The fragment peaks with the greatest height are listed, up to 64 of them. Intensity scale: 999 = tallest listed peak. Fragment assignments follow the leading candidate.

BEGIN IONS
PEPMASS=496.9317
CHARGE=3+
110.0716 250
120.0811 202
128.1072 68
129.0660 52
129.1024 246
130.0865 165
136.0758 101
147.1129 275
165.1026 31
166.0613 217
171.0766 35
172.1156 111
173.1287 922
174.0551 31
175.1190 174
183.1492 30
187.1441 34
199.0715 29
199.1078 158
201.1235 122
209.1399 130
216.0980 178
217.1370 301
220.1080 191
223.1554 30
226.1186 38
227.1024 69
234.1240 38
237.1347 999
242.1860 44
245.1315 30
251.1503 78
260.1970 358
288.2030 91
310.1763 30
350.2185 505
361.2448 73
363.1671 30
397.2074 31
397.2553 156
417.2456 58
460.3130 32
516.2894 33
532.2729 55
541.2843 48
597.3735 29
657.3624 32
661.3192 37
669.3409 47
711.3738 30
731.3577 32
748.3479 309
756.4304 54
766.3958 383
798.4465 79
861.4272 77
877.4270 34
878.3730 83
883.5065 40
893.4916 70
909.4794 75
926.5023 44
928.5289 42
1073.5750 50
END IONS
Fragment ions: 147.1129 -> y1+ +K, 260.1970 -> y2+ +L, 361.2448 -> y3+ +T, 460.3130 -> y4+ +V, 597.3735 -> y5+ +H, 798.4465 -> y7+ +NS, 926.5023 -> y8+ +Q, 1073.5750 -> y9+ +F, 201.1235 -> b2+ +SI, 129.1024 -> y1-H2O+, 130.0865 -> y1-NH3+, 242.1860 -> y2-H2O+, 909.4794 -> y8-NH3+, 173.1287 -> a2+, 363.1671 -> TNF internal, 110.0716 -> imm(H), 120.0811 -> imm(F)
Peptide call: SITNFQNSHVTLK
Reliability: 99%
Molecular formula: C65H105N19O21; Precursor mass error: +0.0 ppm; Intensity explained: 36%; Precursor neutral mass: 1487.773 Da; Order not fixed by the main ion series: S1-I2, T3-N4, N7-S8

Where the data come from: Species in the dataset: Spodoptera frugiperda and Trichoplusia ni. The protease here was trypsin. Multiply charged fragments may be listed at their singly charged m/z, since the data were charge-deconvoluted.